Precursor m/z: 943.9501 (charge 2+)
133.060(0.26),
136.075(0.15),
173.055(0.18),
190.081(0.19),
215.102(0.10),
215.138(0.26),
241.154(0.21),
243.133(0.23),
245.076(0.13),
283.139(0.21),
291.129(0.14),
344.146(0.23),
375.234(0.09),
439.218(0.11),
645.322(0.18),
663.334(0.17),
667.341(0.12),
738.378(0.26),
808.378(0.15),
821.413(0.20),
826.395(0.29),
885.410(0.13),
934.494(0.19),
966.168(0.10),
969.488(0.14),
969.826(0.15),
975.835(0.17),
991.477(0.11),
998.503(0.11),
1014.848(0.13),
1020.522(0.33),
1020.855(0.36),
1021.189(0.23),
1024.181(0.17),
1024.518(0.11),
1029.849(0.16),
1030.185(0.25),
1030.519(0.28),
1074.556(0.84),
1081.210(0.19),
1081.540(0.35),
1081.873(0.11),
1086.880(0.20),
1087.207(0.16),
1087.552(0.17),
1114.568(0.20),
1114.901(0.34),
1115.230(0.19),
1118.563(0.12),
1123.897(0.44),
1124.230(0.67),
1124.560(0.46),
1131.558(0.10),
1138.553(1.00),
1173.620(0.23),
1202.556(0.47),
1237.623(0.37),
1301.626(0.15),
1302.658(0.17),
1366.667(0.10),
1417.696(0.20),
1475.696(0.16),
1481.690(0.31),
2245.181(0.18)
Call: ELVDEVGM[Oxidation]LM[Oxidation]AYEVTR
Conf.: fairly confident
Elemental formula: C80H131N19O29S2; Calculated monoisotopic mass: 1885.8802 Da; Mass error: +2.9 ppm; Share of listed intensity explained: 31%; Cleavages seen: 8 of 15; Species: Staphylococcus aureus; Residues the ladder does not order: E1-L2, V3-E5, G7-M8, Y12-E13, V14-R16
Fragment ions: 136.075 (immonium Y), 215.138 (a2+), 243.133 (b2+), 375.234 (y3+), 439.218 (b4-H2O+), 667.341 (y5+), 738.378 (y6+), 821.413 (y7-CH4SO+), 885.410 (y7+), 934.494 (y8-CH4SO+), 998.503 (y8+), 1081.540 (y9-CH4SO+), 1138.553 (y10-CH4SO+), 1202.556 (y10+), 1237.623 (y11-CH4SO+), 1301.626 (y11+), 1366.667 (y12-CH4SO+), 1481.690 (y13-CH4SO+)

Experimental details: Source species: Staphylococcus aureus. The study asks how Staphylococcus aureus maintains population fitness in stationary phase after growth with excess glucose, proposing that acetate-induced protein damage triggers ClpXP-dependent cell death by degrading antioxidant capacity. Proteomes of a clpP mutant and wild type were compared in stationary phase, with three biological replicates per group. Protein cleavage by trypsin. Measured on Orbitrap Fusion Lumos.